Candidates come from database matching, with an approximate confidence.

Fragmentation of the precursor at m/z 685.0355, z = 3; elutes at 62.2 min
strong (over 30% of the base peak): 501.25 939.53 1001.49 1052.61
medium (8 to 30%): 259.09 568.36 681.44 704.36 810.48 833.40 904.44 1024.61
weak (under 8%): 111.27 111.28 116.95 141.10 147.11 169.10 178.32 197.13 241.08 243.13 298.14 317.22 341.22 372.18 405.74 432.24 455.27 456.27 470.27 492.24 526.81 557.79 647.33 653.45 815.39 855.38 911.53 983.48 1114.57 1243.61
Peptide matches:
* RINALIEEIPAEGSQDGLK	99%
PTMs: none; Error: -0.2 ppm; Share of listed intensity explained: 98%; Backbone bonds with an ion: 13 of 18; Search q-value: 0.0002; Stretches of unproven order: R1-A4, S14-Q15, G17-L18
Fragment ions: y1 147.11, y3 317.22, y4 432.24, y6 647.33, y7 704.36, y8 833.40, y9 904.44, y10 1001.49, y10^2 501.25, y11 1114.57, y11^2 557.79, y12 1243.61, b4 455.27, b5 568.36, b6 681.44, b6^2 341.22, b7 810.48, b7^2 405.74, b8 939.53, b8^2 470.27, b9 1052.61, b9^2 526.81, y8-18 815.39, y10-18 983.48, y10-18^2 492.24, a6 653.45, a8 911.53, a9 1024.61, int(PA-28) 141.10, int(PA) 169.10, int(EE-18) 241.08, int(IE) 243.13, int(EE) 259.09, int(PAE) 298.14, int(IEE) 372.18

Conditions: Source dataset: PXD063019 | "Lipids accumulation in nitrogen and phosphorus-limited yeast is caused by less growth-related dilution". Species listed for the study: Yarrowia lipolytica and Rhodotorula toruloides. Sample conditions: strain: IFO0880; material: cells; method: label-free data-dependent acquisition, Orbitrap Fusion Lumos. The digest was prepared with trypsin. Peptide fragmentation: HCD.